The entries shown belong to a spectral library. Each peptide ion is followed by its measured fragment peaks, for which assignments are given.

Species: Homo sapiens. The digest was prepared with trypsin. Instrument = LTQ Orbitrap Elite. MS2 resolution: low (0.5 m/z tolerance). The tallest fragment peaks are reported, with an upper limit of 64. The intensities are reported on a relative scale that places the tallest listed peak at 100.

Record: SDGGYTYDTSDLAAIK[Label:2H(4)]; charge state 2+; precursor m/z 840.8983
335.21 7 y3
382.02 6
406.16 5 y4
434.10 5
452.18 7 a5
462.09 10 b5-H2O
480.21 9 b5
518.21 5
519.38 7 y5
531.28 22
543.49 6
545.27 9
563.19 17 b6-H2O
581.09 8 b6
634.37 8 y6
660.25 6
712.16 14
717.41 9
721.40 15 y7
726.15 26
729.75 12
730.90 15 y14-H2O++
764.34 12
805.62 11
813.52 12
819.73 10
822.85 100
824.50 19
828.93 21
831.79 25 precursor-H2O++
876.08 5
935.61 9
936.55 11
937.51 61 y9
938.50 9 y9 isotope
942.54 7
943.99 7
949.75 12
967.43 7
1006.88 13
1020.59 5
1029.52 7
1033.53 5
1055.63 6
1097.58 8
1098.53 7
1099.53 11
1100.52 60 y10
1101.55 15 y10 isotope
1127.74 26
1128.83 12
1149.49 9
1183.90 8
1199.59 8
1200.68 17
1201.61 74 y11
1202.79 8 y11 isotope
1206.60 11
1328.36 5
1346.48 8 b13
1364.65 10 y12
1399.66 6 b14-H2O
1512.57 6 b15-H2O
1530.75 7 b15
Chance of being right: 99%